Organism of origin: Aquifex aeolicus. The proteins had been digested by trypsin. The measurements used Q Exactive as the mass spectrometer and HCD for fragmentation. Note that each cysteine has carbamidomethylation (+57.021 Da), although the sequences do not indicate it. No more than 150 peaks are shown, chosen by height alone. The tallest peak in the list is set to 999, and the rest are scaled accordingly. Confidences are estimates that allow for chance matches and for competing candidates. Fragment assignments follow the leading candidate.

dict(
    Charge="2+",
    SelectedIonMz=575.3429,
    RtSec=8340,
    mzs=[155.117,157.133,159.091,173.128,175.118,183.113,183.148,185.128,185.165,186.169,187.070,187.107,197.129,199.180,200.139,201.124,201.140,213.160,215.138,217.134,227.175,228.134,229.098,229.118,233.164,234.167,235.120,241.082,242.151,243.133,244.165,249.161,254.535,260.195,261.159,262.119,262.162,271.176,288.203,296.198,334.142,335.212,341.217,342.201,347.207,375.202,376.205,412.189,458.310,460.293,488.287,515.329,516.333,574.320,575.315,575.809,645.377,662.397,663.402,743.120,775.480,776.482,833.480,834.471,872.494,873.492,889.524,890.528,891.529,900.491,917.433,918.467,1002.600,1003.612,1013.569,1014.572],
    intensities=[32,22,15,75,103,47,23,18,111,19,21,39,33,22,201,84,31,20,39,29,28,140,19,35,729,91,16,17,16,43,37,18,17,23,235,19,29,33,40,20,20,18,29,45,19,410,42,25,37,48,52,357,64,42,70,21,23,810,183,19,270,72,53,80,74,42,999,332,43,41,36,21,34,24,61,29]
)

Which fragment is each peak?
y(8) (889.52) | y(6) (662.40) | a(2) (233.16) | b(3) (375.20) | y(5) (515.33) | y(8) isotope (890.53) | y(7) (775.48) | b(2) (261.16) | int. IN-CO (200.14) | y(6) isotope (663.40) | int. IN (228.13) | y(1) (175.12) | a(2) isotope (234.17) | y(8)-NH3 (872.49) | y(7) isotope (776.48) | y(5) isotope (516.33) | b(4) (488.29) | a(4) (460.29) | y(8) 2nd isotope (891.53) | b(3) isotope (376.21) | y(8)-NH3 isotope (873.49) | y(2) (288.20) | y(4) (458.31) | y(9) (1002.60) | y(2)-NH3 (271.18) | int. IN-CO isotope (201.14) | b(2) isotope (262.16) | int. INI (341.22) | int. IL (227.18) | y(6)-NH3 (645.38) | int. IL-CO (199.18) | int. FGG (262.12) | a(3) (347.21)

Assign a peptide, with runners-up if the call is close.
1. FINIFGGILR - 99%

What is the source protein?
Succinate--CoA ligase [ADP-forming] subunit beta (sucC, O67546), residues 311 to 320.

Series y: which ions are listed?
y1, y2, y4, y5, y6, y7, y8 and y9.

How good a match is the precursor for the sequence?
The calculated value is m/z 575.3426, and the resulting error is +0.5 ppm.